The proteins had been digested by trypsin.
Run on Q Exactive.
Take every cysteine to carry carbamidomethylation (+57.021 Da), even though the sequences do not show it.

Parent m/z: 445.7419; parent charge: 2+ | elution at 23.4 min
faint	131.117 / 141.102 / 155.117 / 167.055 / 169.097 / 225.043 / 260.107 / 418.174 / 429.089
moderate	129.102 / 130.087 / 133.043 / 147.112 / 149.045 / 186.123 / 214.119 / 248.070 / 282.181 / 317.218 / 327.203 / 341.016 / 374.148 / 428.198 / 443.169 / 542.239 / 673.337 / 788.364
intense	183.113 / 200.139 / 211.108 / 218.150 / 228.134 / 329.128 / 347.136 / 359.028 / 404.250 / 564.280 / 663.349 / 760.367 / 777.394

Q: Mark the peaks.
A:
147.112	y_1
218.150	y_2
317.218	y_3
404.250	y_4
564.280	y_5
663.349	y_6
777.394	y_7
228.134	b_2
327.203	b_3
673.337	b_6
129.102	y_1-H2O
130.087	y_1-NH3
760.367	y_7-NH3
211.108	b_2-NH3
200.139	a_2
186.123	int. NV-CO
214.119	int. NV
248.070	int. CS
260.107	int. VC
329.128	int. VCS-H2O
347.136	int. VCS
374.148	int. NVC
418.174	int. CSVA
133.043	imm(C(cam))

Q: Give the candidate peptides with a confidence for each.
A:
- LNVCSVAK | almost certain, 99%

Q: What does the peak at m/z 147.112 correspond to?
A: The peak at m/z 147.112 belongs to y_1, i.e. the last residue (K), charge 1+.

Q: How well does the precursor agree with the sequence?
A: From the calculated m/z, 445.7418, an error of +0.1 ppm follows.

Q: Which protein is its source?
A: Stanniocalcin-1 (STC1, A0A8C0TED7), residues 132 to 139 (other genes whose proteins hold it: 1).